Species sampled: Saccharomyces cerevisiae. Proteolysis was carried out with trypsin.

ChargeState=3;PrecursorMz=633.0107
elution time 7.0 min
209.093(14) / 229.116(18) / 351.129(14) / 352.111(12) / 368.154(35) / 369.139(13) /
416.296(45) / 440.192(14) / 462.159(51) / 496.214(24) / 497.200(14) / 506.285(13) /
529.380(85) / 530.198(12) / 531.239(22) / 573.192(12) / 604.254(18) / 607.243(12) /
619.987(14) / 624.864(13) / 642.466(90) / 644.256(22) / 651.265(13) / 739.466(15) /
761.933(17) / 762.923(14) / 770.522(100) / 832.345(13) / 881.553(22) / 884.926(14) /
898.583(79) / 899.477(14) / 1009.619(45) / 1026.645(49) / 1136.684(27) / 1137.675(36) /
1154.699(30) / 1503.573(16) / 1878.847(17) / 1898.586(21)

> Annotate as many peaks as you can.
y_3 at 416.30; y_4 at 529.38; y_5 at 642.47; y_6 at 770.52; y_7 at 898.58; y_8 at 1026.65; y_9 at 1154.70; y_14++ at 899.48; b_2 at 229.12; y_7-NH3 at 881.55; y_8-NH3 at 1009.62; y_9-NH3 at 1137.68

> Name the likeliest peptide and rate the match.
#1 VEEQEQQQQQIIKIR, 99%

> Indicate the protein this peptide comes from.
Small ribosomal subunit protein uS10 (RPS20, P38701), residues 9 to 23.